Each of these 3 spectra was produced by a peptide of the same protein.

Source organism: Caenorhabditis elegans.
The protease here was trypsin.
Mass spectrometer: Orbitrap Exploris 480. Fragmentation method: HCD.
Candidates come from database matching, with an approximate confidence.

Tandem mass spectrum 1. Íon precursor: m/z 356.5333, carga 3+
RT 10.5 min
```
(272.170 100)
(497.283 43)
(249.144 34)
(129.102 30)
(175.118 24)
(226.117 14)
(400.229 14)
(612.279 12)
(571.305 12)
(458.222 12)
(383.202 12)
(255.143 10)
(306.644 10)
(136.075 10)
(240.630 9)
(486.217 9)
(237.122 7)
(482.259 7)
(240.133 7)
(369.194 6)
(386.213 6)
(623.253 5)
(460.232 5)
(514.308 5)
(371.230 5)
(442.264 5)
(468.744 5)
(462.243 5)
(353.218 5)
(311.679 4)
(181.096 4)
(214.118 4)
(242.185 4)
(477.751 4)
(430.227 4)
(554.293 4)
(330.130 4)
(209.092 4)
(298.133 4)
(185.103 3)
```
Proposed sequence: IKEAEPQPR [99%]
What each peak is: 175.118 is y1, 272.170 is y2, 400.229 is y3, 497.283 is y4, 249.144 is y4++, 477.751 is y8++, 242.185 is b2, 371.230 is b3, 442.264 is b4, 571.305 is b5, 255.143 is y2-NH3, 383.202 is y3-NH3, 240.630 is y4-NH3++, 468.744 is y8-H2O++, 353.218 is b3-H2O, 226.117 is internal PQ, 330.130 is internal EAE, 458.222 is internal KEAE

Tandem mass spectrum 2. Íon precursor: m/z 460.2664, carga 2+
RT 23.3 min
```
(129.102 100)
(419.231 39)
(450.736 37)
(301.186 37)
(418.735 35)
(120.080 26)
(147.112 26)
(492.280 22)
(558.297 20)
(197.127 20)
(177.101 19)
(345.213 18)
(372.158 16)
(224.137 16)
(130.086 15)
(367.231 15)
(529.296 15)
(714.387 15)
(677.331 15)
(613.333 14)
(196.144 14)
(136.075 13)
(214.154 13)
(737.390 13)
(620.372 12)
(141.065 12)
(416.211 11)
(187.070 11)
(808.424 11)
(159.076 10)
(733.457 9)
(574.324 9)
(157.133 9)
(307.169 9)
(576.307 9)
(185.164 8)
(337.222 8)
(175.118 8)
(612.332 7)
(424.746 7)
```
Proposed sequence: ADLKFPTK [99%]
What each peak is: 147.112 is y1, 345.213 is y3, 492.280 is y4, 620.372 is y5, 733.457 is y6, 367.231 is y6++, 424.746 is y7++, 187.070 is b2, 129.102 is y1-H2O, 130.086 is y1-NH3, 558.297 is b5-NH3, 159.076 is a2, 120.080 is imm. F

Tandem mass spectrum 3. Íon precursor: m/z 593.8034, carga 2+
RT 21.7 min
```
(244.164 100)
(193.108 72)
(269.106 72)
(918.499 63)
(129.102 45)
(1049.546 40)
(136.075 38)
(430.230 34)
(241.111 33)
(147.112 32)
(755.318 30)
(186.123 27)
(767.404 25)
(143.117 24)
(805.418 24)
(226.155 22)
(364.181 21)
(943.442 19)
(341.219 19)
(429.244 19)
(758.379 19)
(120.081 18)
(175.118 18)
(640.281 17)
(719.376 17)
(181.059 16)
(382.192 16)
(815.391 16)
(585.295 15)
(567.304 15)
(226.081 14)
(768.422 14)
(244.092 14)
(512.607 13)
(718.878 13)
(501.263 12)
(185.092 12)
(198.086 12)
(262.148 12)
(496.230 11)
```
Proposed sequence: HMLNVYGQPK [99%]
What each peak is: 147.112 is y1, 244.164 is y2, 429.244 is y4, 805.418 is y7, 918.499 is y8, 1049.546 is y9, 269.106 is b2, 382.192 is b3, 496.230 is b4, 758.379 is b6, 815.391 is b7, 943.442 is b8, 129.102 is y1-H2O, 226.155 is y2-H2O, 364.181 is b3-H2O, 241.111 is a2, 585.295 is p-NH3++, 136.075 is imm. Y

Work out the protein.
Phosphoglucomutase-2 (pgm-2, O45934).

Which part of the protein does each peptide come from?
HMLNVYGQPK (81-90), IKEAEPQPR (181-189), ADLKFPTK (484-491).

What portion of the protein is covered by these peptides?
The protein has 595 residues and they cover 27 of them (5%).